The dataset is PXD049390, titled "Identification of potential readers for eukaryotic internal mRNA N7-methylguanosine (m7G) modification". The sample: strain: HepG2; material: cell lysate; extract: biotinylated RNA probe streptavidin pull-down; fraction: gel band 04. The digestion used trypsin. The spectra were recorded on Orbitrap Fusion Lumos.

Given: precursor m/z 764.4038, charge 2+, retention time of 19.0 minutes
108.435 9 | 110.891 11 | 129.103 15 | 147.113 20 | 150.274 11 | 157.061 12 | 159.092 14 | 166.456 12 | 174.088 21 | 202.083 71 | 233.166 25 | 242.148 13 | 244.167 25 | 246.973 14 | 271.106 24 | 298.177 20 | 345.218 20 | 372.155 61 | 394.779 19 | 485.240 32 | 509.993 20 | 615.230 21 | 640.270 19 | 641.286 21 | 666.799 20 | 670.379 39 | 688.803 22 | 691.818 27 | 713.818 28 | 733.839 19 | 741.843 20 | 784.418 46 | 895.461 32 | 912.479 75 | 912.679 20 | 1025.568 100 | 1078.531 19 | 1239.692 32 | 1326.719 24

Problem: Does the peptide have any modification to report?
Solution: No, there is none to report.

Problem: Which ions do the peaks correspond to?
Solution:
y1	147.11
y2	244.17
y3	345.22
y6	670.38
y7	784.42
y8	912.48
y9	1025.57
y11	1239.69
y12	1326.72
b2	202.08
y1-18	129.10
y8-17	895.46
b3-18	271.11
b4-18	372.16
b5-18	485.24
a2	174.09
internal IQ	242.15

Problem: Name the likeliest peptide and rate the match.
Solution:
- NSSTIIQNPVETPK, 99%

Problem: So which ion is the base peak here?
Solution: At m/z 1025.568 the ion is y9, which denotes the last 9 residues (IQNPVETPK), charge 1+.